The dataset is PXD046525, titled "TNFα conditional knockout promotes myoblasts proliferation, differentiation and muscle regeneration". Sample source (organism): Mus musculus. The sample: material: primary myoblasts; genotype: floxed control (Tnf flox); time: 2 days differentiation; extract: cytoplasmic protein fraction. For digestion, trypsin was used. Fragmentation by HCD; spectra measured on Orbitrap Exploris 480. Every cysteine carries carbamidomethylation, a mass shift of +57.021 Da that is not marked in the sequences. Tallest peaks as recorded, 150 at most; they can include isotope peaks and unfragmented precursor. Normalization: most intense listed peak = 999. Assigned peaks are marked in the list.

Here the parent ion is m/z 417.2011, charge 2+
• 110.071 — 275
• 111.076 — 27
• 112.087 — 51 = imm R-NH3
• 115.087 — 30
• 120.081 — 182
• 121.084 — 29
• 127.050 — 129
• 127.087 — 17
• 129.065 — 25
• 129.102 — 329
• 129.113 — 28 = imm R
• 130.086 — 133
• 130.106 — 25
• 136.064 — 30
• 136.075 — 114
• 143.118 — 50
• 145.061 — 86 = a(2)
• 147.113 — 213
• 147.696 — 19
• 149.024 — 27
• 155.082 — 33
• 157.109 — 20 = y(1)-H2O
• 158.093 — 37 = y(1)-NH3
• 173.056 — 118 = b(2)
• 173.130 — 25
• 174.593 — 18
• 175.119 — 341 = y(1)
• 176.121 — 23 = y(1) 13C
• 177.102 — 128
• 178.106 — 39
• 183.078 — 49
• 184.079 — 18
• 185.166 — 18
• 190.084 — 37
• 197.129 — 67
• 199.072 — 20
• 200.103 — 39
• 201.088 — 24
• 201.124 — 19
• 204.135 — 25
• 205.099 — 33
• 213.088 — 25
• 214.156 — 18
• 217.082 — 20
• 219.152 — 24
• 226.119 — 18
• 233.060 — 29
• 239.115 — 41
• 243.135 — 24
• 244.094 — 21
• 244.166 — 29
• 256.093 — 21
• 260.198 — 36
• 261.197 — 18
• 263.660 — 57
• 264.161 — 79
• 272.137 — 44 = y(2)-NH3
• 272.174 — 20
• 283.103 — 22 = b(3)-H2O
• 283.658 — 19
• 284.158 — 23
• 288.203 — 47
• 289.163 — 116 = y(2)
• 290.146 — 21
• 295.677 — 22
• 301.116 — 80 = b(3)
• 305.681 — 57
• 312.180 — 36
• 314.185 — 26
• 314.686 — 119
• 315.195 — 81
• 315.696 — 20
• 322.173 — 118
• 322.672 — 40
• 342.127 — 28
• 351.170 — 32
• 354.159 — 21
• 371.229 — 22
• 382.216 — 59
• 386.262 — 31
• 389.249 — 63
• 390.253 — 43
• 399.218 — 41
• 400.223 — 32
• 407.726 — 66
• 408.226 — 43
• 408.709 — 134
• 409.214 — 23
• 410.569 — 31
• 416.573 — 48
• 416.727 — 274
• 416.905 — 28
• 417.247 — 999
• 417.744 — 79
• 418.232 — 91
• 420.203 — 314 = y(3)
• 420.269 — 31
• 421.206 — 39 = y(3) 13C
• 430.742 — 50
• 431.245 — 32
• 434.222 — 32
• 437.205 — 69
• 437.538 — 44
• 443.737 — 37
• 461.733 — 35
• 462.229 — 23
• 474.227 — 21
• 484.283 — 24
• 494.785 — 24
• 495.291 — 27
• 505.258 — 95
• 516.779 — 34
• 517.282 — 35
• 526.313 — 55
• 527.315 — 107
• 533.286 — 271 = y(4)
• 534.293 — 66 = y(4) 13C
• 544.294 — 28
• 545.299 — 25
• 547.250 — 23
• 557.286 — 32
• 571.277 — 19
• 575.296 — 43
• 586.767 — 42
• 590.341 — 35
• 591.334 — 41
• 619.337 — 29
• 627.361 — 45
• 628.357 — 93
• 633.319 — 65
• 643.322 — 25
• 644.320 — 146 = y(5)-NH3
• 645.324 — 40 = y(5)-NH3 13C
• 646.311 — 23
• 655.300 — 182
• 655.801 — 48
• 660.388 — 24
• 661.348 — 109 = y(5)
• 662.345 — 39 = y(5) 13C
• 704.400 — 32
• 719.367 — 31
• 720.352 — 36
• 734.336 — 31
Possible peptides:
1) GDQLMNR (almost certain)
Modified residues: none; Molecular formula: C32H56N12O12S; Theoretical neutral mass: 832.3861 Da; Precursor mass error: +1.8 ppm; Precursor neutral mass: 832.388 Da; Stretches of unproven order: G1-D2